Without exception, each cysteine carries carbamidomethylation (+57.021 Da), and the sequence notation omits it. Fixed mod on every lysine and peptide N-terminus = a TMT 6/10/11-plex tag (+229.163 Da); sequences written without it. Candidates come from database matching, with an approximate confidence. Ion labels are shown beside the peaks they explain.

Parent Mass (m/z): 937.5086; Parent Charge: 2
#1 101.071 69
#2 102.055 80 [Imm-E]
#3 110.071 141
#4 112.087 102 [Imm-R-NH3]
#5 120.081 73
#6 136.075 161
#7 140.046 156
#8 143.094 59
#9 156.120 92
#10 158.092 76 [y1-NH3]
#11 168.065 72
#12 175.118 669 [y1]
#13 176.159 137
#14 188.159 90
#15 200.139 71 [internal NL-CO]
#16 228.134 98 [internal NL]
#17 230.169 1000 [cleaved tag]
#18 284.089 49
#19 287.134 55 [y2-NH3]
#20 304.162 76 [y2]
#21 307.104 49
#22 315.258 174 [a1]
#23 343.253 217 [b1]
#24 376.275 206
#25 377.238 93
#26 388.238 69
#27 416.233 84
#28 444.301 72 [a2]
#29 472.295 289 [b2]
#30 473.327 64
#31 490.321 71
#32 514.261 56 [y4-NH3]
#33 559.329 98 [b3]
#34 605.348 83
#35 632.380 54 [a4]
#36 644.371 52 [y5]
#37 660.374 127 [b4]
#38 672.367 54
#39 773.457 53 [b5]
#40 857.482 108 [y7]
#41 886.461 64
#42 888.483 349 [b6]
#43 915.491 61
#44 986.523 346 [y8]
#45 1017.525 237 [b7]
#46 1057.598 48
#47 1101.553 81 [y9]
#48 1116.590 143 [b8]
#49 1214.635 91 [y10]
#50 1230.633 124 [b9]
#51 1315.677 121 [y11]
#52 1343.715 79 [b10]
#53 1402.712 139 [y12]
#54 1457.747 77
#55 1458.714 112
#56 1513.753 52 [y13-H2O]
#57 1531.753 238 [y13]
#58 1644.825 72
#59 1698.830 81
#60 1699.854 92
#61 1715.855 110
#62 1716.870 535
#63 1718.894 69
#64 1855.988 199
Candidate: LESTLDEVNLNLER
Certainty: 99%
Modifications: only the fixed ones
Elemental formula: C77[13C]4H137N20[15N]O29
Monoisotopic mass: 1872.9996 Da
Error: +1.6 ppm
Explained intensity: 62%
Backbone bonds with an ion: 12 of 13
Observed mass: 1873.003 Da
Residues the ladder does not order: N11-L12

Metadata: Origin (species): Nematostella vectensis. Sample conditions: material: decellularized mesoglea (extracellular matrix). Enzyme used for proteolysis: trypsin. Instrument used: Q Exactive.